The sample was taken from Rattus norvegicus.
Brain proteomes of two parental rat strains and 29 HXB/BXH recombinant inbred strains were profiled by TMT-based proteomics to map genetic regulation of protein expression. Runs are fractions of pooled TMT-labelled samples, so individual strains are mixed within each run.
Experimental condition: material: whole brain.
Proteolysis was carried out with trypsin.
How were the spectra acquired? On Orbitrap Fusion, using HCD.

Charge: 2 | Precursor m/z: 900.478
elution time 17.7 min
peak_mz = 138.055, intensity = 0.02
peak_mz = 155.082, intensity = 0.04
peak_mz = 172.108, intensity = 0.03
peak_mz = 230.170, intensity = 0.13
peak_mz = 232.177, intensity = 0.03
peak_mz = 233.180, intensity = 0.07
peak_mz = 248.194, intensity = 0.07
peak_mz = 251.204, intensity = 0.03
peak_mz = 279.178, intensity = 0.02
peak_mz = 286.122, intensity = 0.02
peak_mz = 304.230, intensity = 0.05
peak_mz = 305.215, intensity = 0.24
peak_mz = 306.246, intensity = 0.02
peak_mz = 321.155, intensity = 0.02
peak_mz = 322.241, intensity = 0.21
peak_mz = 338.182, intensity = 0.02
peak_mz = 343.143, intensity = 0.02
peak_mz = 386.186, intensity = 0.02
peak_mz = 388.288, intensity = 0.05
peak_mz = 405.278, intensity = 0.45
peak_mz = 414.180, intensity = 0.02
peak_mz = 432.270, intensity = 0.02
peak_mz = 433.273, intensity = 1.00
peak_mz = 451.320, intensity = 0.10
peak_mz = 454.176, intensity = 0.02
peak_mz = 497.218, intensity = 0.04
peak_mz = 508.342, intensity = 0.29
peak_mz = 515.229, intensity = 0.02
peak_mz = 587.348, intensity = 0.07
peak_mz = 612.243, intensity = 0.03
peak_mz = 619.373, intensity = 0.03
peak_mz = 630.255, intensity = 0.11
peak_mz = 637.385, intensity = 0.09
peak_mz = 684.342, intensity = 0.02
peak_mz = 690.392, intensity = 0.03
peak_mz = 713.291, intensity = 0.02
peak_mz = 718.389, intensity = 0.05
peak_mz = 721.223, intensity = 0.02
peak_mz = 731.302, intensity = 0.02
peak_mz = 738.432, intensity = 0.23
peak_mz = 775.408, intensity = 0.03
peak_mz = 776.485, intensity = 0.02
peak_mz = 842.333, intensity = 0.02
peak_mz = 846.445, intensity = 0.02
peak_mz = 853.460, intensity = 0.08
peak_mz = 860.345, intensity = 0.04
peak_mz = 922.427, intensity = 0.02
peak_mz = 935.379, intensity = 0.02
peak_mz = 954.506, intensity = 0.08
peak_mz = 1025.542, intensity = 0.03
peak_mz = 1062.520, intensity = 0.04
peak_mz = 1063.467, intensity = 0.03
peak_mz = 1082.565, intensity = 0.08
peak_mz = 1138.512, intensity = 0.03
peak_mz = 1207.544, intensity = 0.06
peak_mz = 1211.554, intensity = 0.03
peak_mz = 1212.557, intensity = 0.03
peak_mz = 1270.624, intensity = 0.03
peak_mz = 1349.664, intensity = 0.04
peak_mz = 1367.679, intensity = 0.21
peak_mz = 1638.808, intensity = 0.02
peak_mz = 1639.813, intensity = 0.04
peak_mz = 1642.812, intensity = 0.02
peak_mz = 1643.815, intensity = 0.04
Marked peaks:
y1	451.320
y2	508.342
y3	637.385
y4	738.432
y5	853.460
y6	954.506
y7	1025.542
y8	1082.565
y10	1270.624
y11	1367.679
y11++	684.342
b1	433.273
b3	587.348
b4	718.389
b5	775.408
b6	846.445
b8	1062.520
y3-H2O	619.373
y11-H2O	1349.664
a1	405.278
a4	690.392
internal PG	155.082
internal PGM	286.122
internal PGMG	343.143
internal PGMGA	414.180
internal PGMGAT	515.229
tag ion	305.215
Sequence: (tmtpro)-QPGMGATDTEGK(tmtpro) [almost certain]
PTMs: a TMTpro tag on the N-terminus and a TMTpro tag on K12 | Chemical formula: C63[13C]14H128N16[15N]4O26S | Monoisotopic mass: 1798.9380 Da | Bond coverage: 11 of 11 | Protein match: Protein piccolo (Pclo, Q9JKS6) | Taxon: Rattus norvegicus